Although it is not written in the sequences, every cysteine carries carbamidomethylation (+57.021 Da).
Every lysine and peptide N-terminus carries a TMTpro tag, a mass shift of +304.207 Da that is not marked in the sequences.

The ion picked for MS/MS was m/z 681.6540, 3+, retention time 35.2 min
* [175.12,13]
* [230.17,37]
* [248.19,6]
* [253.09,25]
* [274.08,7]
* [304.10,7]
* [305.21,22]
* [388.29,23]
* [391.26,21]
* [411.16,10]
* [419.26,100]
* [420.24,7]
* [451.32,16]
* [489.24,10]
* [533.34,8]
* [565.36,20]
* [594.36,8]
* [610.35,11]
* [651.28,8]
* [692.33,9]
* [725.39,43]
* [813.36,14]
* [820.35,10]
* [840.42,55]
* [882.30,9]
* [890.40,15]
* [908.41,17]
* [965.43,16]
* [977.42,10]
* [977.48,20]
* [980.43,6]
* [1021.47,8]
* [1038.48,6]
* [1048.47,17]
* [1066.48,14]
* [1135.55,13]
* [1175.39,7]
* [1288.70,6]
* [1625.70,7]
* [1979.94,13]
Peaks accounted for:
451.32 y1 +K
565.36 y2 +N
725.39 y3 +C
840.42 y4 +D
977.48 y5 +H
489.24 y5^2
1135.55 y7 +GT
419.26 b1 +N
692.33 b3 +P[Oxidation]C
908.41 b5 +TD
965.43 b6 +G
1066.48 b7 +T
890.40 b5-18
1048.47 b7-18
391.26 a1
1038.48 a7
253.09 int(HD)
274.08 int(P[Oxidation]C)
411.16 int(DGTH)
305.21 cleaved tag
Best match: NP[Oxidation]CTDGTHDCNK
P(correct): 90%
Molecular formula: C69[13C]14H133N21[15N]4O30S2; Calculated mass: 2041.9443 Da; Precursor error: -2.0 ppm; Cleavages seen: 9 of 11; From protein: Thrombospondin-1 (THBS1, P07996); Protein's organism: Homo sapiens; Precursor neutral mass: 2041.940 Da

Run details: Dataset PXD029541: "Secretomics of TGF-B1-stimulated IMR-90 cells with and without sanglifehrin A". Derived from Homo sapiens. Experimental condition: strain: IMR-90; material: lung fibroblast culture supernatant (secretome); method: TMT multiplexed, Orbitrap Fusion Lumos; extract: tryptic peptides. Digestion protease: trypsin.